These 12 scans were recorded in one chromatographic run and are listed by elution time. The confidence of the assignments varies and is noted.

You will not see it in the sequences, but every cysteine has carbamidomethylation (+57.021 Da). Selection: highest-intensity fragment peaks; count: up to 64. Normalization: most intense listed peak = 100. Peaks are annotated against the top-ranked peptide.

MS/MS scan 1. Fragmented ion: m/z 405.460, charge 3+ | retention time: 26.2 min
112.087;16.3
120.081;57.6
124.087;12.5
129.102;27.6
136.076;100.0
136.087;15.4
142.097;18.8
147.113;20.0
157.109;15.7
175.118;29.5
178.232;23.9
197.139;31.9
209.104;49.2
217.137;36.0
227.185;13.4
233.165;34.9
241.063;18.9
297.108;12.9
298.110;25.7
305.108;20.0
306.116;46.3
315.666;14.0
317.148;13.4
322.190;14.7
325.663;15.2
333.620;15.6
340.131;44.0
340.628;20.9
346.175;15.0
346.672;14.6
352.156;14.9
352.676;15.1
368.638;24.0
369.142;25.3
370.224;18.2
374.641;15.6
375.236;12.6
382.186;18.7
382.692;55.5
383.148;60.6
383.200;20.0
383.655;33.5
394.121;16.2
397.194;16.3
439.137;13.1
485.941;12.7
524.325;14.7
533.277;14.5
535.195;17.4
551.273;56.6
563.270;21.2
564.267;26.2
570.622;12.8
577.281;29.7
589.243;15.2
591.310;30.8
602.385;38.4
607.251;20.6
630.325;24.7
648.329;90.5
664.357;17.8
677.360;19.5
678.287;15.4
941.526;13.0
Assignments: no ion series assigned
Putative peptide: no peptide assigned

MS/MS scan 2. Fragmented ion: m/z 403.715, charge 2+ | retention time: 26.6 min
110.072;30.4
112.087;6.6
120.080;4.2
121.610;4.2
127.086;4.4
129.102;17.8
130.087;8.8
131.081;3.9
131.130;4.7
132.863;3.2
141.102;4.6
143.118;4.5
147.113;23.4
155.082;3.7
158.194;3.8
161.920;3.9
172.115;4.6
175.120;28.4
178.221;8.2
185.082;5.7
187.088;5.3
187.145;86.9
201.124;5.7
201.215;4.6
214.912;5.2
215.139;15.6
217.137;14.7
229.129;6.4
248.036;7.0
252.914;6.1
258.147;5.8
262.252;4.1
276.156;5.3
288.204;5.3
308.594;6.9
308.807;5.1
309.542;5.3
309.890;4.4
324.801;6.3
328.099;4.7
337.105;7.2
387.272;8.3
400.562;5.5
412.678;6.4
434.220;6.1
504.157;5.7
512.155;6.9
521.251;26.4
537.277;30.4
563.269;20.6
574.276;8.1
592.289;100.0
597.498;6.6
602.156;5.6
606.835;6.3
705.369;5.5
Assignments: y1 +R = 175.12 | y3 +MQ = 434.22 | y4 +S = 521.25 | y5 +A = 592.29 | y6 +L = 705.37 | b2 +TL = 215.14 | y5-H2O = 574.28 | a2 = 187.15 | imm(R-NH3) = 112.09
Putative peptide: TLASMQR
How sure: likely, 80%
Alternative assignments: other (long shot, 20%)

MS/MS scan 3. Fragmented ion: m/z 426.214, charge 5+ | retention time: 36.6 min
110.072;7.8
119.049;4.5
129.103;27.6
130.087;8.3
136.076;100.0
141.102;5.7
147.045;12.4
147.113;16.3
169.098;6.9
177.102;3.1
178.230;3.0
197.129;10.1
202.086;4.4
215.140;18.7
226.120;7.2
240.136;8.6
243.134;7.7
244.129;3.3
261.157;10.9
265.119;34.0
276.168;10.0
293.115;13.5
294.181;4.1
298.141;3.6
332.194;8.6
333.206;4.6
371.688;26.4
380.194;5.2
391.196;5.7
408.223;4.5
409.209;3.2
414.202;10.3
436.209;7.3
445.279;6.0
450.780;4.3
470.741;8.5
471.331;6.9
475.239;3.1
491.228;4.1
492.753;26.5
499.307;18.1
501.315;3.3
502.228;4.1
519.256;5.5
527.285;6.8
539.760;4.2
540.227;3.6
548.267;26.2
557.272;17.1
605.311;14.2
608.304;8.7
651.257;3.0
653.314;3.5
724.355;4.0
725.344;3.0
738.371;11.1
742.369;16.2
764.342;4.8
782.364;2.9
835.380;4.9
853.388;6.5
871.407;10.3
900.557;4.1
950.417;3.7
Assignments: no ion series assigned
Putative peptide: unassigned
Some peaks fit a peptide that may have been co-isolated: YEIEHCLANK, charge 3, m/z 426.20; its peaks: y1 = 147.11 | y2 = 261.16 | b2 = 293.12 | y3 = 332.19 | y4 = 445.28 | y5 = 605.31 | y6 = 742.37 | y7 = 871.41

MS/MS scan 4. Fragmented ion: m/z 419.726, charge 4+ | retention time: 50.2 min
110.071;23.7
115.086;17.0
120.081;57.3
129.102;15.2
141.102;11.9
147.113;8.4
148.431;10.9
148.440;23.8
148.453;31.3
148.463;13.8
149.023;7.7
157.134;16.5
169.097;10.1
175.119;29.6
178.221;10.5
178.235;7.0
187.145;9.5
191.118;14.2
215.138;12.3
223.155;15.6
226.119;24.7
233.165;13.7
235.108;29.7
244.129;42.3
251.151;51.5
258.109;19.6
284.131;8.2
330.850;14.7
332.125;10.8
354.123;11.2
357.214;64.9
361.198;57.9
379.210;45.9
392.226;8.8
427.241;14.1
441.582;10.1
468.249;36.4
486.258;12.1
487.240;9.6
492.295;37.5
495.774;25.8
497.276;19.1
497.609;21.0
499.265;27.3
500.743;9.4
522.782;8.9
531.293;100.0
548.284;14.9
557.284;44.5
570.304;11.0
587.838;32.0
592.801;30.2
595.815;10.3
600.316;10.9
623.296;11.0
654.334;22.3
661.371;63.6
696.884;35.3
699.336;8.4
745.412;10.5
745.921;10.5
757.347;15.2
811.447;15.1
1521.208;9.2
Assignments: no ion series assigned
Putative peptide: none found

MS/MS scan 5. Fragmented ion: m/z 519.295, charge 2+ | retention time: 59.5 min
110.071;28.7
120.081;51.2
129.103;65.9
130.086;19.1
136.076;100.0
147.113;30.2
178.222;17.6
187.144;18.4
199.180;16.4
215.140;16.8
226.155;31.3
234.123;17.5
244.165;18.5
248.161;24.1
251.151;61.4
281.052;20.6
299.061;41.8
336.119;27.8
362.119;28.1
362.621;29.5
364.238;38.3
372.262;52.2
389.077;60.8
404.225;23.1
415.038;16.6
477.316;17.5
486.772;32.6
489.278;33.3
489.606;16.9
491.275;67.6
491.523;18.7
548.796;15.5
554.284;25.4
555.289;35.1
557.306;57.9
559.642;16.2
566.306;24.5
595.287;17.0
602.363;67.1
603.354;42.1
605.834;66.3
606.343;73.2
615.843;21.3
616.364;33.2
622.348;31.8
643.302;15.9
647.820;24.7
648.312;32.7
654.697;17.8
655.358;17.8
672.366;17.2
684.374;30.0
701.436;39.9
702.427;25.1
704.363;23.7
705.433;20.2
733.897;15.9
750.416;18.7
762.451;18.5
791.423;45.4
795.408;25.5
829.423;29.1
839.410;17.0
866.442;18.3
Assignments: no ion series assigned
Putative peptide: unidentified

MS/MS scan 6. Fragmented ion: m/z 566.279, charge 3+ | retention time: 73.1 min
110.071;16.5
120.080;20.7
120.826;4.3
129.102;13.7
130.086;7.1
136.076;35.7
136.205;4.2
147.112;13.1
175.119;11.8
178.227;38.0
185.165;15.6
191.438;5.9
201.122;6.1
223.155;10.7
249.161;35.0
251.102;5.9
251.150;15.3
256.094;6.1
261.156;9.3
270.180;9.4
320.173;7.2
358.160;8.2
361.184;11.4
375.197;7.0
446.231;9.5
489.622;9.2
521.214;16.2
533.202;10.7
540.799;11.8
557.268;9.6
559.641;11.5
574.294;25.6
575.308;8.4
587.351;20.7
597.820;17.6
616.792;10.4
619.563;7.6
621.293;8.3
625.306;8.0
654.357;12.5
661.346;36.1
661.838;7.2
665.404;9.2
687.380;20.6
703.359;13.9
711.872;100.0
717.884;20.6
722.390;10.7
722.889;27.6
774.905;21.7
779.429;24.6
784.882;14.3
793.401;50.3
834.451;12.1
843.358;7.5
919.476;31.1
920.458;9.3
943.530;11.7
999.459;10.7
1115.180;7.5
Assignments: no ion series assigned
Putative peptide: not identified

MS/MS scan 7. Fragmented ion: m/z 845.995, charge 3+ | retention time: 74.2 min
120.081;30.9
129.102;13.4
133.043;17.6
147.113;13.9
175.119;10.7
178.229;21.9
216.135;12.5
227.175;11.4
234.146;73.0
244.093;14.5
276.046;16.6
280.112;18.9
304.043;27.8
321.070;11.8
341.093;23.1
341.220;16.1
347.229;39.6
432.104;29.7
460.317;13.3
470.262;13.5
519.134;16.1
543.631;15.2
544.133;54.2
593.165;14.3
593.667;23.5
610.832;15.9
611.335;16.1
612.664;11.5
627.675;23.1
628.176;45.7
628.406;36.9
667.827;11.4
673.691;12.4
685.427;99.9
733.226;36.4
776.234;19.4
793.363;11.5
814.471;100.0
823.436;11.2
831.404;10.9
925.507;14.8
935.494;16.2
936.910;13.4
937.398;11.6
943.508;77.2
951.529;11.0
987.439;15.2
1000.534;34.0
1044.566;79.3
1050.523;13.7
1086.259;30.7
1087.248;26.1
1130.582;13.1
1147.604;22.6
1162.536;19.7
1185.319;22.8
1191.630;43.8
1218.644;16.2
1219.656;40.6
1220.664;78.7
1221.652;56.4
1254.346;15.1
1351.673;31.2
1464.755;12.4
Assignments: no ion series assigned
Putative peptide: no peptide assigned

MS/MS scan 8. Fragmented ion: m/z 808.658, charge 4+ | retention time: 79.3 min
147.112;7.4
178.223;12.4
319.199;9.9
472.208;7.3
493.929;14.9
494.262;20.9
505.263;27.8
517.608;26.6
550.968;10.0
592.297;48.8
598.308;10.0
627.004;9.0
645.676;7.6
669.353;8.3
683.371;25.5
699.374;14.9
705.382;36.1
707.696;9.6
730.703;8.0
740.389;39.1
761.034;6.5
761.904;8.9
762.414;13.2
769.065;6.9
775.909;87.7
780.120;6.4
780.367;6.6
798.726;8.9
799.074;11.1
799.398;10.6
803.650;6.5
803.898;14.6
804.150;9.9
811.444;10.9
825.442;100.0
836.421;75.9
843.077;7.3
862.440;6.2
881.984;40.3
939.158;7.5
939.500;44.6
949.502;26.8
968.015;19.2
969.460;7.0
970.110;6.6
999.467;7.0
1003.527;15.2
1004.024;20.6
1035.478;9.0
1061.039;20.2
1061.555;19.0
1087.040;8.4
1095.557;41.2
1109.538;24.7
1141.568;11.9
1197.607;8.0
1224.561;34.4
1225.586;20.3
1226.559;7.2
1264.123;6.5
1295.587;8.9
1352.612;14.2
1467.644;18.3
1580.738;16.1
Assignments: no ion series assigned
Putative peptide: none found

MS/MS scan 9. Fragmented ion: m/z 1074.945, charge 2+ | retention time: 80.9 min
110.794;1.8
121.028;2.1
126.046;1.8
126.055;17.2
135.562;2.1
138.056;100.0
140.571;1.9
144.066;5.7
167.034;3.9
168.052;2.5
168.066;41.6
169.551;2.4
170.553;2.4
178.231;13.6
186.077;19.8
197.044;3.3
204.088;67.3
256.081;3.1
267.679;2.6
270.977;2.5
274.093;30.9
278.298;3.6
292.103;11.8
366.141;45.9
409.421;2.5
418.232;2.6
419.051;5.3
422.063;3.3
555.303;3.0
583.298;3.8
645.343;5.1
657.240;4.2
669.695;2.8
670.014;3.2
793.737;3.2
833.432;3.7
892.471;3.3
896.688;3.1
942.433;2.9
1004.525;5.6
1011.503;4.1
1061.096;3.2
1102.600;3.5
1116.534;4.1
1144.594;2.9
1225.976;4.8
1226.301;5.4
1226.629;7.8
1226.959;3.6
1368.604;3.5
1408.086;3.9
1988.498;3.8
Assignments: no ion series assigned
Putative peptide: unassigned

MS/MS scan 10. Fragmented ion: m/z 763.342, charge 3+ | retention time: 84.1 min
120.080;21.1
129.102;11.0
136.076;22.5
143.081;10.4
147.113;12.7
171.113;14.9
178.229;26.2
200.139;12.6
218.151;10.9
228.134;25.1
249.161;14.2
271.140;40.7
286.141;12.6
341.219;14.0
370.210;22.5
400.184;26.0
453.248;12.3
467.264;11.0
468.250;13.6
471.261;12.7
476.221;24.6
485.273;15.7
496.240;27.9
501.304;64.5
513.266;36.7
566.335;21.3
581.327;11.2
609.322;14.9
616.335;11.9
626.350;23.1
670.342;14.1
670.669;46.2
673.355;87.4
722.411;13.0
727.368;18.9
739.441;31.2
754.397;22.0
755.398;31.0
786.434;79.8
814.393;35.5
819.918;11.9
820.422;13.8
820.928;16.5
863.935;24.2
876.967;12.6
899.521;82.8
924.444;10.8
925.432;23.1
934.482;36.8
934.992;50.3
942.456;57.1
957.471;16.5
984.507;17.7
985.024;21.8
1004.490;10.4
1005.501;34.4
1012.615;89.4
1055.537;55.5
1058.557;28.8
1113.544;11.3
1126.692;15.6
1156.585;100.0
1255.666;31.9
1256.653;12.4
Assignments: no ion series assigned
Putative peptide: none found
Some peaks fit a peptide that may have been co-isolated: GDINILLIGDPSVAK, charge 2, m/z 762.94; its peaks: y1 = 147.11 | y2 = 218.15 | b3 = 286.14 | b4 = 400.18 | y5 = 501.30 | b5 = 513.27 | b6 = 626.35 | y7 = 673.36 | y8 = 786.43 | y9 = 899.52

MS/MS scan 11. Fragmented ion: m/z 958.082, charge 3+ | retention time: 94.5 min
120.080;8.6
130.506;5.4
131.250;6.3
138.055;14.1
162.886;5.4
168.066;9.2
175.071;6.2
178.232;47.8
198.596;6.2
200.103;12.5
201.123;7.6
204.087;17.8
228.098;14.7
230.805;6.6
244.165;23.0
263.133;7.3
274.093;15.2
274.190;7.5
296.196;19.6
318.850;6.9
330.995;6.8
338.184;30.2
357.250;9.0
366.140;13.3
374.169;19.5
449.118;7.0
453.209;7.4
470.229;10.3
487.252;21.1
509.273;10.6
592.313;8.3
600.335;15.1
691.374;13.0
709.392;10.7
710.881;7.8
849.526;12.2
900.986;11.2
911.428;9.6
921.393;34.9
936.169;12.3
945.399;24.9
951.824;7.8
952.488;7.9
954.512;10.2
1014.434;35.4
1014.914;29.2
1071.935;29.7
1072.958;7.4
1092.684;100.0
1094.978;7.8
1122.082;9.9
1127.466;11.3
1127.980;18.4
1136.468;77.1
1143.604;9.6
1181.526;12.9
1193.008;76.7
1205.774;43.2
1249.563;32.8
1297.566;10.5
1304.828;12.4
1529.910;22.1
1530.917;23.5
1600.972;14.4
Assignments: no ion series assigned
Putative peptide: unidentified

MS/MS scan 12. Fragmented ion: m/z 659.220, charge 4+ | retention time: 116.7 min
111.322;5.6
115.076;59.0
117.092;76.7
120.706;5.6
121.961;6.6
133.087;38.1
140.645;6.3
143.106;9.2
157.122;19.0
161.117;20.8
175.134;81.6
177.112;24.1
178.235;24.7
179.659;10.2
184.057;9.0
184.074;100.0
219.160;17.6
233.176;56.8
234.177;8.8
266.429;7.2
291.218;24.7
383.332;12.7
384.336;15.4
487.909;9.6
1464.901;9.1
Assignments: no ion series assigned
Putative peptide: not identified

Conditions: The sample originates from Mus musculus. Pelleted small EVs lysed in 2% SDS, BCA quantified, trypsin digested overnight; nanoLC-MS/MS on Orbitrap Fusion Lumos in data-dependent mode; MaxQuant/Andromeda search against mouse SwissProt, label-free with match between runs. Recorded for this sample: strain: MIN6; material: small extracellular vesicles from beta cells; treatment: pro-inflammatory cytokines. The peptides come from proteins digested with trypsin. Mass spectrometer: Orbitrap Fusion Lumos. Fragmentation method: HCD.